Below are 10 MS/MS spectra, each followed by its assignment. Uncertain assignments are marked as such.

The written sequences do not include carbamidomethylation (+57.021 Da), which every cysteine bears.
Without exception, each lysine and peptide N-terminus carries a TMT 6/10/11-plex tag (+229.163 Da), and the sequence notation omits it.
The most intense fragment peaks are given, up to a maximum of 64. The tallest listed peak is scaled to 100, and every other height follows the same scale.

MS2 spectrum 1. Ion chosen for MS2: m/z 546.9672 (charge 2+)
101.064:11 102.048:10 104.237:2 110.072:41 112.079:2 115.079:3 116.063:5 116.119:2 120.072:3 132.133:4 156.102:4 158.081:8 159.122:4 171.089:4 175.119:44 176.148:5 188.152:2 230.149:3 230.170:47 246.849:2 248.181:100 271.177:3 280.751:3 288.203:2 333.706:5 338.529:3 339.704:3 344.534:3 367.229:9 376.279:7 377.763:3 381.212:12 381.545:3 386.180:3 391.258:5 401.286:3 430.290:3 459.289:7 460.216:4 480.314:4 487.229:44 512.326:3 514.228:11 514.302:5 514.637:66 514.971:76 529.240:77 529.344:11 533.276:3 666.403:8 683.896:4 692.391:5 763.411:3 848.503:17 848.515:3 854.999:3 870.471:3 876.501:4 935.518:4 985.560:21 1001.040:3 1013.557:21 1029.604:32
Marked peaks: no ion series assigned
Potential peptides: not identified

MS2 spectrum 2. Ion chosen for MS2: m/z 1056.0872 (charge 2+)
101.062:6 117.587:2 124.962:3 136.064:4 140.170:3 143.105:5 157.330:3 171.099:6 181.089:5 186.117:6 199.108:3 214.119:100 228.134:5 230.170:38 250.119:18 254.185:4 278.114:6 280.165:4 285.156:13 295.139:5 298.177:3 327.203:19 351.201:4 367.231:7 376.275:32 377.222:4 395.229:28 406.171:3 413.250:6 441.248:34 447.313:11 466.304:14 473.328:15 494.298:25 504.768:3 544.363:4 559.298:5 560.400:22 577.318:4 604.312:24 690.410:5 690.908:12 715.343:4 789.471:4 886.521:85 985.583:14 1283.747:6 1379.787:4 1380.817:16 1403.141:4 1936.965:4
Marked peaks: no ion series assigned
Potential peptides: unassigned

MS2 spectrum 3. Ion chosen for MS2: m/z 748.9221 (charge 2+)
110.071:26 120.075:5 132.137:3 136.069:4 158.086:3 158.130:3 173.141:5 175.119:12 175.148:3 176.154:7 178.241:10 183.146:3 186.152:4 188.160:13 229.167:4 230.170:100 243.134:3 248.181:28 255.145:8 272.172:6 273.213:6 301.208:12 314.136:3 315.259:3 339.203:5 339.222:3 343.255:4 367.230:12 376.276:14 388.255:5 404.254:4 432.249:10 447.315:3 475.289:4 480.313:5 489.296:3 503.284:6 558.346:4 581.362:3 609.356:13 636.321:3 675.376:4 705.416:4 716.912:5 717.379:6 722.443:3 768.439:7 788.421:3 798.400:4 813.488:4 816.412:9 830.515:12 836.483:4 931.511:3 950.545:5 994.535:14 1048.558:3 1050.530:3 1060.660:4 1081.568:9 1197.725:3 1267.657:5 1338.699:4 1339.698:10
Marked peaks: no ion series assigned
Potential peptides: unknown

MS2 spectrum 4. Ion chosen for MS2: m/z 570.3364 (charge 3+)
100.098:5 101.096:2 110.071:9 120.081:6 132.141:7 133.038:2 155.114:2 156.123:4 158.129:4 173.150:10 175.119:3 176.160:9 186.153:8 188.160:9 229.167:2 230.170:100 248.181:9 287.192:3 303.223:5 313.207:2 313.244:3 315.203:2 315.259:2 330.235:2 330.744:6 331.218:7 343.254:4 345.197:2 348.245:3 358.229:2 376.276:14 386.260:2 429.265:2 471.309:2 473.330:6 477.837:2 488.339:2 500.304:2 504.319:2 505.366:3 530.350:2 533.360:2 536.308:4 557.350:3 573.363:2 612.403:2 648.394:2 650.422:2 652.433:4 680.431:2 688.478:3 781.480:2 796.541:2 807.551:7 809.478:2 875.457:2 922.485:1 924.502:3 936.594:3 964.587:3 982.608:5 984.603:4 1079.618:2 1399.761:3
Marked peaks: no ion series assigned
Potential peptides: unassigned

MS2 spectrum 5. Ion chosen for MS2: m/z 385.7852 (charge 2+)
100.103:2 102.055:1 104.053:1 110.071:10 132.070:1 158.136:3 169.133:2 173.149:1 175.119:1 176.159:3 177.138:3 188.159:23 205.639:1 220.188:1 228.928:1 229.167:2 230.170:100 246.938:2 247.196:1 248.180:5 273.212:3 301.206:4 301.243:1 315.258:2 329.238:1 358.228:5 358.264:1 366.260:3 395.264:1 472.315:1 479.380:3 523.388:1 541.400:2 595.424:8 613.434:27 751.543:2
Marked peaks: no ion series assigned
Potential peptides: no confident match

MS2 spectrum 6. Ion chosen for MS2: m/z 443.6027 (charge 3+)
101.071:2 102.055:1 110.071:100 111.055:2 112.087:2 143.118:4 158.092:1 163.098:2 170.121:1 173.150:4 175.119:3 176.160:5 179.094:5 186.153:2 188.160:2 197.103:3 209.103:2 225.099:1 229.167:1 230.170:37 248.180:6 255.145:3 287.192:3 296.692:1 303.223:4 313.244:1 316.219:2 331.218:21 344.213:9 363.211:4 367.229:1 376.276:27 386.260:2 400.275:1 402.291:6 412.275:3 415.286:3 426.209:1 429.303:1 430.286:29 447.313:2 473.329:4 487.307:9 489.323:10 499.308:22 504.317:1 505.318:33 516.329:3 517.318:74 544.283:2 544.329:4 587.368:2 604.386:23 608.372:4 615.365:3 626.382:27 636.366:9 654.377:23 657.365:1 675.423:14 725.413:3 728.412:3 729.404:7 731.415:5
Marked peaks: no ion series assigned
Potential peptides: unassigned

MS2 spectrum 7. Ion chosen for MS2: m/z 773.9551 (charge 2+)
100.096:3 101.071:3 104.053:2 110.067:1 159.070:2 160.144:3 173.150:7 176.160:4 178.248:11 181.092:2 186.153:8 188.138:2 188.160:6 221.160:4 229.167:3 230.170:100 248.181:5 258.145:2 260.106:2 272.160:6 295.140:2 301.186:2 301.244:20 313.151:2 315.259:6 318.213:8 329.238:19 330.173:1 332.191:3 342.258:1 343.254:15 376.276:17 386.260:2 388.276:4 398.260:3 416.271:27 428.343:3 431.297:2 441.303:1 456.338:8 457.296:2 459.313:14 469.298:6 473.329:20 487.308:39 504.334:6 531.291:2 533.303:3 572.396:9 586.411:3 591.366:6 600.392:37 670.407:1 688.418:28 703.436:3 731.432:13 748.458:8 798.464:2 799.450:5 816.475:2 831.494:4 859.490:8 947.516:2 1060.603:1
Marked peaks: Q immonium = 101.071, M immonium = 104.053, tag ion = 230.170, internal-MQ = 260.106, internal-SAL = 272.160, internal-QPS-H2O = 295.140, a1+ = 301.244, internal-QPS = 313.151, b1+ = 329.238, y1+ = 376.276, a2+ = 388.276, b2-H2O+ = 398.260, b2+ = 416.271, a3+ = 459.313, b3-H2O+ = 469.298, b3+ = 487.308, y2+ = 504.334, a4+ = 572.396, y3+ = 591.366, b4+ = 600.392, y4-H2O+ = 670.407, y4+ = 688.418, a5+ = 703.436, b5+ = 731.432, y5-H2O+ = 798.464, y5-NH3+ = 799.450, y5+ = 816.475, a6+ = 831.494, b6+ = 859.490, y6+ = 947.516, y7+ = 1060.603
Potential peptides:
  VSALMQPSQK (prob. 0.99)
Modifications: only the fixed ones
Precursor mass error: +0.1 ppm
Explained intensity: 72%
Stretches of unproven order: none

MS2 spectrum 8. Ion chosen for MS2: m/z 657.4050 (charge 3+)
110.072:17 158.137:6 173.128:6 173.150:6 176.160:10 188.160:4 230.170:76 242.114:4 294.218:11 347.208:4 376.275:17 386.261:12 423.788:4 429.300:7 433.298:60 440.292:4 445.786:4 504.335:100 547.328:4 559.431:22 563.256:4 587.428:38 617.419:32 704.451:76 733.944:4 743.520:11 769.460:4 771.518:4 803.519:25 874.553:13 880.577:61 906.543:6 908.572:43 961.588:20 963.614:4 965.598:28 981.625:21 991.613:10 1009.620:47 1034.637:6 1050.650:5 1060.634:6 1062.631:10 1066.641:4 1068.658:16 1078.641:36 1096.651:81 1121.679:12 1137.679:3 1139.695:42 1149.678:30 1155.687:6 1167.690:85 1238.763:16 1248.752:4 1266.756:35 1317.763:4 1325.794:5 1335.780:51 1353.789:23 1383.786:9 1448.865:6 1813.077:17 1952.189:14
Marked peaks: H immonium = 110.072, tag ion = 230.170, b1++ = 294.218, y1+ = 376.275, b3++ = 386.261, y2+ = 433.298, b4-H2O++ = 445.786, y3+ = 504.335, a1+ = 559.431, b1+ = 587.428, y4+ = 617.419, y5+ = 704.451, b10++ = 733.944, a3+ = 743.520, b11++ = 769.460, b3+ = 771.518, y6+ = 803.519, y7+ = 874.553, a4+ = 880.577, b4+ = 908.572, y8+ = 961.588, a5+ = 981.625, b5-H2O+ = 991.613, b5+ = 1009.620, y9+ = 1062.631, a6+ = 1068.658, b6-H2O+ = 1078.641, b6+ = 1096.651, a7+ = 1139.695, b7-H2O+ = 1149.678, b7+ = 1167.690, a8+ = 1238.763, b8-H2O+ = 1248.752, b8+ = 1266.756, a9+ = 1325.794, b9-H2O+ = 1335.780, b9+ = 1353.789, y12+ = 1383.786, b10-H2O+ = 1448.865
Potential peptides:
  KPSHTSAVSIAGK (prob. 0.99)
Modifications: only the fixed ones
Precursor mass error: +0.1 ppm
Explained intensity: 87%
Stretches of unproven order: P2-S3

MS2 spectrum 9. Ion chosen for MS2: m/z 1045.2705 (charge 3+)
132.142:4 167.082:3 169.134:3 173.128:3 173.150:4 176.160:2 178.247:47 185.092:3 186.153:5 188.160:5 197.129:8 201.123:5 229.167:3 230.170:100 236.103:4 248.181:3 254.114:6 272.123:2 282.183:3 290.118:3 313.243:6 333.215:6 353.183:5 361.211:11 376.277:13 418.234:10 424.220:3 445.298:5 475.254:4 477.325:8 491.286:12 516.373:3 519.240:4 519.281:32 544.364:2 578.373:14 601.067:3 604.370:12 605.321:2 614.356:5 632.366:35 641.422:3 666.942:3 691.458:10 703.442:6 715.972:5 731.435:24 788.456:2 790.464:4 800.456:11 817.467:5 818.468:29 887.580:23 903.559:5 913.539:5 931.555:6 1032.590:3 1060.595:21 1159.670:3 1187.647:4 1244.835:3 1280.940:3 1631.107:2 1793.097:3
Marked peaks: internal-PS-H2O = 167.082, internal-PV-CO = 169.134, internal-SL-CO = 173.128, internal-PS = 185.092, internal-PV = 197.129, internal-SL = 201.123, tag ion = 230.170, internal-PSS-H2O = 254.114, internal-PSS = 272.123, a1+ = 333.215, b1+ = 361.211, y1+ = 376.277, b2+ = 418.234, internal-SK = 445.298, y2+ = 477.325, a3+ = 491.286, b3+ = 519.281, internal-VSK = 544.364, y3+ = 578.373, a4+ = 604.370, b4-H2O+ = 614.356, b4+ = 632.366, internal-VSKP = 641.422, y4+ = 691.458, a5+ = 703.442, y9++ = 715.972, b5+ = 731.435, b6-H2O+ = 800.456, b6+ = 818.468, y6+ = 887.580, a7+ = 903.559, b7-H2O+ = 913.539, b7+ = 931.555, b8+ = 1060.595, y7+ = 1244.835
Potential peptides:
  MGTLVSLEPSSVASDVSKPVLTTK (prob. 0.99)
Modifications: only the fixed ones
Precursor mass error: -0.9 ppm
Explained intensity: 76%
Stretches of unproven order: P9-D15, V16-S17, P19-V20

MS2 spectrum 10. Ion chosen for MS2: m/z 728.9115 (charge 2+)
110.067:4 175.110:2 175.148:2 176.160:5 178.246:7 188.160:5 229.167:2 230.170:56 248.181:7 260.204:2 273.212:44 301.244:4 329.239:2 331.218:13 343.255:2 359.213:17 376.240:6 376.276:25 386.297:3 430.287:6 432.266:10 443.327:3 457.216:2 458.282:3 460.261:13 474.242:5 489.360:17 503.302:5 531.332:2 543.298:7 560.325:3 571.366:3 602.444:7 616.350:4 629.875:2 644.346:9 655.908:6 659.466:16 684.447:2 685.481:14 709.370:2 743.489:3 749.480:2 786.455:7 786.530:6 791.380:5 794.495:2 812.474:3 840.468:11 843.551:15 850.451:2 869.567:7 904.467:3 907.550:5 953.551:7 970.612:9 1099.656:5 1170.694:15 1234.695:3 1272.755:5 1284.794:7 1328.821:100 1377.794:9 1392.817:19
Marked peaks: tag ion = 230.170, a1+ = 331.218, b1+ = 359.213, y1+ = 376.276, a2+ = 432.266, b2+ = 460.261, y2+ = 489.360, b3-CH4SO+ = 543.298, y3+ = 602.444, b4-CH4SO+ = 644.346, y4-CH4SO+ = 685.481, y4+ = 749.480, y5-CH4SO+ = 786.530, b5-CH4SO+ = 791.380, b6-CH4SO+ = 904.467
Potential peptides:
  ETM(ox)TM(ox)ILK (prob. 0.98)
Modifications: oxidation on M3 and oxidation on M5
Precursor mass error: +0.1 ppm
Explained intensity: 34%
Stretches of unproven order: M3-T4

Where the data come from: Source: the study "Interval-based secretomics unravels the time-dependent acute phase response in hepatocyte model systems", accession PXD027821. Organism of origin: Homo sapiens. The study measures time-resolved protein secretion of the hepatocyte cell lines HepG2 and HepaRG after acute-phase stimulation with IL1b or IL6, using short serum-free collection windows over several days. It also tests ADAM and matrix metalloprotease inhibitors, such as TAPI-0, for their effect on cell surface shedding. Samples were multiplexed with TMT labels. The peptides result from digestion with trypsin. Mass spectrometer: Q Exactive.